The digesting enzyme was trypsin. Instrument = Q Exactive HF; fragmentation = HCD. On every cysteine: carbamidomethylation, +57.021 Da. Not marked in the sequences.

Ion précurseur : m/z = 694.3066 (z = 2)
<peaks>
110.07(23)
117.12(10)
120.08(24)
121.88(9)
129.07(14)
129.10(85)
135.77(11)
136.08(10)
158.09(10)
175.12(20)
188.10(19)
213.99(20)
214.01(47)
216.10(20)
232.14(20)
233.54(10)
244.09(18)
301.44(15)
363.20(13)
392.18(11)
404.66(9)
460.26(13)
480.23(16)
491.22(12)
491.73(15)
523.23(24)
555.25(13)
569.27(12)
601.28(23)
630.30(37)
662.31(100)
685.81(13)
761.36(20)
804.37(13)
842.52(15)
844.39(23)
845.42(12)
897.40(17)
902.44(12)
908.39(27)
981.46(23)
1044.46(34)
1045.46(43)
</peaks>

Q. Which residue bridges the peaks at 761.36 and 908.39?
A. gap=147.03; residue=methionine (M) with oxidation; residue mass=147.04

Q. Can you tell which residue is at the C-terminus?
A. Arginine, written R.

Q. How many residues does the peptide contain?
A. 12 amino acid residues.

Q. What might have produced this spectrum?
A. GEGVHM[Oxidation]WDVEGR
Chance of being right: 99%

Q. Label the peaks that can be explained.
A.
110.07: H immonium
158.09: y1-NH3
175.12: y1
216.10: a3
232.14: y2
244.09: b3
460.26: y4
480.23: b5
523.23: y8^2
569.27: y10-CH4SO^2
601.28: y10^2
662.31: precursor-CH4SO^2
761.36: y6
908.39: y7
981.46: y8-CH4SO
1045.46: y8

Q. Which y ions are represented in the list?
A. y1, y2, y4, y6, y7, y8 and y10.

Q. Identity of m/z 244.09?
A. The ion observed at m/z 244.09 is b3. It represents the first 3 residues (GEG), charge 1+.

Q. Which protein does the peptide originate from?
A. Ornithine aminotransferase, mitochondrial isoform X1 (oat, A0AC58GW67), residues 70 to 81.

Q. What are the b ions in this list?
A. b3 and b5.